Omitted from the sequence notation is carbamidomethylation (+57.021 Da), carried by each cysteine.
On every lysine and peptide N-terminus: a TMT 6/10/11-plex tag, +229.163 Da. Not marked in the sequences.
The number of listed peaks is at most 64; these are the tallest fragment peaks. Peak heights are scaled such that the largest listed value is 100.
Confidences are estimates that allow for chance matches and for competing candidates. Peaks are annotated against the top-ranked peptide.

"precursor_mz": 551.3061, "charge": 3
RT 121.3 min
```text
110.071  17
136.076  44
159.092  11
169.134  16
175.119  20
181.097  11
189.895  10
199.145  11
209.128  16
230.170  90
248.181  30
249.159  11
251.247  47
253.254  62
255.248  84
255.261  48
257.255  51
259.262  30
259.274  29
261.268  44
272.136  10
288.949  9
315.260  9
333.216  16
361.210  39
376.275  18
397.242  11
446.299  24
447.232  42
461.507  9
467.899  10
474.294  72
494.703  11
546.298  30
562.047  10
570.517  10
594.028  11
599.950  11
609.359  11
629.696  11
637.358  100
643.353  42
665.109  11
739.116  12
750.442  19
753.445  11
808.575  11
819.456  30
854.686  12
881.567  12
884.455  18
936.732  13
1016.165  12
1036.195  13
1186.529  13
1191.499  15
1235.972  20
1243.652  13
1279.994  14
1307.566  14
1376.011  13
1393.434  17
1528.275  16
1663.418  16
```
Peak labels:
175.119 → y1
447.232 → y4
546.298 → y5
643.353 → y6
361.210 → b1
474.294 → b2
637.358 → b3
750.442 → b4
272.136 → y2-NH3
884.455 → y9-H2O
819.456 → b5-H2O
333.216 → a1
446.299 → a2
609.359 → a3
136.076 → immonium Y
230.170 → intact tag
Possible sequences:
1. MIYISATPVGTNR | 99%
Elemental formula: C70[13C]4H123N18[15N]O21S | Theoretical neutral mass: 1650.8966 Da | Mass error: -0.1 ppm | Share of listed intensity explained: 40% | Cleavages seen: 8 of 12 | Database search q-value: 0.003 | Neutral mass: 1650.896 Da

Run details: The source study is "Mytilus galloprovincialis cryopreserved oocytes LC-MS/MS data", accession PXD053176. Taxonomy: Mytilus galloprovincialis. Recorded for this sample: material: oocytes; multiplexed conditions: seawater control, DMSO 1.5 M, ethylene glycol 1.5 M, each cryoprotectant with flash freezing or monitored slow freezing; fraction: 7. Digestion of the proteins employed trypsin. Instrument of acquisition: LTQ Orbitrap Elite.